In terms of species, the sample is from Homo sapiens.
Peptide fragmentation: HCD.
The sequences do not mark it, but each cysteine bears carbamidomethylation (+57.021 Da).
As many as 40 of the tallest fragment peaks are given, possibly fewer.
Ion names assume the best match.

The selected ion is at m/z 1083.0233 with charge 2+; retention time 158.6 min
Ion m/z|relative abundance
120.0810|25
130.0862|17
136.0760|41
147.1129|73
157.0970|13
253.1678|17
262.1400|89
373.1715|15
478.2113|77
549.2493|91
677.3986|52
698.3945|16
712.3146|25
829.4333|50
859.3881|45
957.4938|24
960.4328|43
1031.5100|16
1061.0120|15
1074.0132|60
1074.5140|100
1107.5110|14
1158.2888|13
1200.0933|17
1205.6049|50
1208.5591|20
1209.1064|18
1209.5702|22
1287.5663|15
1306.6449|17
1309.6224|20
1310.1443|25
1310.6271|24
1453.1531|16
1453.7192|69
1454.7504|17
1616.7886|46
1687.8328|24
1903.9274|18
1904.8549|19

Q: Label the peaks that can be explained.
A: 147.1129 y1 +K; 262.1400 y2 +D; 478.2113 y4 +SE; 549.2493 y5 +A; 712.3146 y6 +Y; 859.3881 y7 +F; 960.4328 y8 +T; 1107.5110 y9 +F; 1208.5591 y10 +T; 698.3945 b7; 829.4333 b8 +M; 957.4938 b9 +Q; 1205.6049 b11 +TF; 1306.6449 b12 +T; 1453.7192 b13 +F; 1616.7886 b14 +Y; 1687.8328 b15 +A; 1903.9274 b17 +SE; 130.0862 y1-17; 373.1715 y3-18; 253.1678 b2-17; 1074.0132 p-18(2+); 1074.5140 p-17(2+); 120.0810 Imm-F; 136.0760 Imm-Y; 1209.5702 y10 13C

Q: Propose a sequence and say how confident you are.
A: LRAGSNVMQTFTFYASEDK
Confidence in the match: 0.99

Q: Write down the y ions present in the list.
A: y1, y2, y4, y5, y6, y7, y8, y9 and y10.